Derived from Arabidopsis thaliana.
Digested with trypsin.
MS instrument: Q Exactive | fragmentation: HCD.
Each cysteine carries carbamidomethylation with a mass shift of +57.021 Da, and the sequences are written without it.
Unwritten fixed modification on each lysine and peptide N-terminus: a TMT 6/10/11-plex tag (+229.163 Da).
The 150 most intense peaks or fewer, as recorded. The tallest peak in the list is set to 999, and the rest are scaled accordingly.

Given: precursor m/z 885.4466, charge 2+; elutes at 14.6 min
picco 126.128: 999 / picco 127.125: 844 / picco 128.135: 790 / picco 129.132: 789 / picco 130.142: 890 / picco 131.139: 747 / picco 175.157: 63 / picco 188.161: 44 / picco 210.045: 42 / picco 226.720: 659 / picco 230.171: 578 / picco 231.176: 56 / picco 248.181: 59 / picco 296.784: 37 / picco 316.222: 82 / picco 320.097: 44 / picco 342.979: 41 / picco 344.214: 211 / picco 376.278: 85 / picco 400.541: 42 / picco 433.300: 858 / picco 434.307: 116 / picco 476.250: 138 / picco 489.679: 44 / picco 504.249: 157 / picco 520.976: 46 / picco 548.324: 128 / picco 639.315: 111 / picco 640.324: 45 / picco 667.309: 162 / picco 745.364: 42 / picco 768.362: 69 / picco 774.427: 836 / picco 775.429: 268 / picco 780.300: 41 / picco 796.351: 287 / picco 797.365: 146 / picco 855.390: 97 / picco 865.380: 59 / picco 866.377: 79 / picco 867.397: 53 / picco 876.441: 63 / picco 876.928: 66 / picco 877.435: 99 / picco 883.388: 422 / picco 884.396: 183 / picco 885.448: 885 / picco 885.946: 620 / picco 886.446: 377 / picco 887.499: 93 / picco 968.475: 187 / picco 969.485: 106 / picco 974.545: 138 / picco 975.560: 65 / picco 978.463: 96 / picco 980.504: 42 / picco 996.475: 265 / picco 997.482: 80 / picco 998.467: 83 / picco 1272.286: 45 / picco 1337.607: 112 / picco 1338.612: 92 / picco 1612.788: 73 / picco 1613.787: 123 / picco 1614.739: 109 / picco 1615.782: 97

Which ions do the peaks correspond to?
| m/z | ion |
|---|---|
| 376.278 | y1 +K |
| 433.300 | y2 +G |
| 548.324 | y3 +D |
| 774.427 | y5 +PE |
| 887.499 | y6 +L |
| 974.545 | y7 +S |
| 344.214 | b1 +N |
| 504.249 | b2 +C |
| 667.309 | b3 +Y |
| 796.351 | b4 +E |
| 883.388 | b5 +S |
| 996.475 | b6 +L |
| 1337.607 | b9 +PED |
| 865.380 | b5-18 |
| 866.377 | b5-17 |
| 978.463 | b6-18 |
| 316.222 | a1 |
| 476.250 | a2 |
| 639.315 | a3 |
| 768.362 | a4 |
| 855.390 | a5 |
| 968.475 | a6 |
| 876.441 | parent-18^2 |
| 876.928 | parent-17^2 |
| 885.448 | parent^2 |
| 230.171 | cleaved tag |
| 126.128 | tag reporter |
| 127.125 | tag reporter |
| 128.135 | tag reporter |
| 129.132 | tag reporter |
| 130.142 | tag reporter |
| 131.139 | tag reporter |
| 231.176 | cleaved tag isotope |
| 434.307 | y2 isotope |
| 640.324 | a3 isotope |
| 775.429 | y5 isotope |
| 797.365 | b4 isotope |
| 877.435 | parent-17^2 isotope |
| 884.396 | b5 isotope |
| 885.946 | parent^2 isotope |
| 886.446 | parent^2 2nd isotope |
| 969.485 | a6 isotope |
| 975.560 | y7 isotope |
| 997.482 | b6 isotope |
| 1338.612 | b9 isotope |

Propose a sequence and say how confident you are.
NCYESLPEDGK
How sure: 99%

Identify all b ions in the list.
b1, b2, b3, b4, b5, b6 and b9.

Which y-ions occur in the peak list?
y1, y2, y3, y5, y6 and y7.

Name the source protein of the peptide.
Flavone 3'-O-methyltransferase 1 (OMT1, Q9FK25), residues 280 to 290; it is shared, with other genes numbering 1.